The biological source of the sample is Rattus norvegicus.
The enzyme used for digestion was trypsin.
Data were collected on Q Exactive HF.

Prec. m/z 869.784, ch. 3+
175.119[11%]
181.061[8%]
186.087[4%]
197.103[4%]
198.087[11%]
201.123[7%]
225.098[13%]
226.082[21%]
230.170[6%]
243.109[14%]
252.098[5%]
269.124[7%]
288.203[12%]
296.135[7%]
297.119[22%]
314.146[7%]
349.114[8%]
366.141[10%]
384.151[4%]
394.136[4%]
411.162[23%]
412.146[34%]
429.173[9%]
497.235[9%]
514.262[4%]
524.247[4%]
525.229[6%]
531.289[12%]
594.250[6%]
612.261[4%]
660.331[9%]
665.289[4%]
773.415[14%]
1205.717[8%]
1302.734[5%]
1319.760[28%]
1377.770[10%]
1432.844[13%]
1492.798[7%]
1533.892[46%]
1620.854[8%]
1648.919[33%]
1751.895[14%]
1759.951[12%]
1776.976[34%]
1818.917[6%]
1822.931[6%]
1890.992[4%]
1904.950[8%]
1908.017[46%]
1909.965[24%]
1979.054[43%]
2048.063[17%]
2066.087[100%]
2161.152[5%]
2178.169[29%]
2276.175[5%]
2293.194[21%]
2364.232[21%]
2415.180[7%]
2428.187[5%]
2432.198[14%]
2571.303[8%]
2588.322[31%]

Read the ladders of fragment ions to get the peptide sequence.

The precursor, m/z 869.784 with charge state 3+, has neutral mass 2606.330 Da.

y series, reading in from the C-terminus, initial value water plus a proton (19.018):
y1 175.119: +156.101 = R
y2 288.203: +113.084 = L/I
y4 531.289: +243.086 = tentatively D + Q, or E + N, or G + W, order unknown
y5 660.331: +129.042 = E
y6 773.415: +113.084 = L/I
y7 1205.717: +432.302 = K(+304.21)
y8 1319.760: +114.043 = N
y9 1432.844: +113.084 = L/I
y10 1533.892: +101.048 = T
y11 1648.919: +115.027 = D
y12 1776.976: +128.057 = Q
y13 1908.017: +131.041 = M
y14 1979.054: +71.037 = A
y15 2066.087: +87.033 = S
From: last y ion; to: whole peptide (MH+); difference: 541.25 = a gap (residues unknown)

Series: b; read from: N-terminus; start: a proton (1.007):
b2 243.109: +242.102 = tentatively N + Q, order unknown
b3 314.146: +71.037 = A
b4 429.173: +115.027 = D

Given the precursor mass, the b ion at 429.173 and the y ion at 2066.087 break bonds that are 113.08 apart: L/I

Sequence with mass gaps: {242.102}ADLSAMQDTLNK(tmtpro)LE{243.086}LR. Any L could be I.

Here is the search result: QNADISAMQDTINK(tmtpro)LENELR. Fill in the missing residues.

242.102 Da is QN, whose residues add up to 242.102.
243.086 Da is NE, whose residues add up to 243.086.
Calculated mass 2606.329 Da; observed 2606.330 Da.

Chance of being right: 0.99
Labelled peaks:
y1 175.12
y2 288.20
y4 531.29
y5 660.33
y6 773.42
y7 1205.72
y8 1319.76
y9 1432.84
y10 1533.89
y11 1648.92
y12 1776.98
y13 1908.02
y14 1979.05
y15 2066.09
b2 243.11
b3 314.15
b4 429.17
y4-NH3 514.26
y8-NH3 1302.73
y12-NH3 1759.95
y13-NH3 1890.99
y15-H2O 2048.06
y16-H2O 2161.15
y17-H2O 2276.18
b2-H2O 225.10
b2-NH3 226.08
b3-H2O 296.14
b3-NH3 297.12
b4-H2O 411.16
b4-NH3 412.15
b5-H2O 524.25
b5-NH3 525.23
b6-NH3 612.26
NA internal 186.09
IS internal 201.12